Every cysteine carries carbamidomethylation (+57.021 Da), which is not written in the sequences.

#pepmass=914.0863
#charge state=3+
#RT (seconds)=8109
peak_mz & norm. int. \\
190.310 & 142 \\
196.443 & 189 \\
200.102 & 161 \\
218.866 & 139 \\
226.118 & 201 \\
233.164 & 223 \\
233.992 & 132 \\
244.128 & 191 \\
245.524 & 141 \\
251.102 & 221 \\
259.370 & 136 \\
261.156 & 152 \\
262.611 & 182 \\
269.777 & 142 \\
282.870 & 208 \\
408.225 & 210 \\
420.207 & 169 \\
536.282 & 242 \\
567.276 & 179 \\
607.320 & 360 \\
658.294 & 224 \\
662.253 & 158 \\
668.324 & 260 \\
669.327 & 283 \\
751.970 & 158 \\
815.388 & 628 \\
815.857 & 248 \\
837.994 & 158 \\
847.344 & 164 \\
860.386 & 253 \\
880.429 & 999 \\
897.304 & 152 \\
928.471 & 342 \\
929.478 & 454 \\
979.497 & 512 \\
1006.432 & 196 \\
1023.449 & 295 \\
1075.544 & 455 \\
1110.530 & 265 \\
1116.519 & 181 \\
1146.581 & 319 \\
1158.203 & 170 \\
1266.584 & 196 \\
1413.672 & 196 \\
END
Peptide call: QPFSQSGQYVNDDQAFLFTFSGEK
Chance of being right: 0.90
Theoretical neutral mass: 2739.2453 Da; Precursor error: -3.0 ppm; Neutral mass: 2739.237 Da; Stretches of unproven order: Q1-P2, F3-Q8, V10-Q14, S21-K24
Peak annotations: b2 at 226.118 | internal FLF at 408.225 | y4 at 420.207 | y5 at 567.276 | y6 at 668.324 | y7 at 815.388 | b8 at 860.386 | y8 at 928.471 | b9-NH3 at 1006.432 | b9 at 1023.449 | y9 at 1075.544 | y10 at 1146.581

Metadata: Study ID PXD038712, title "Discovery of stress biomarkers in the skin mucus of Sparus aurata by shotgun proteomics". Sampled organism(s): Sparus aurata. Recorded for this sample: material: skin mucus; treatment: hypoxia. Enzyme: trypsin. Instrument = Q Exactive.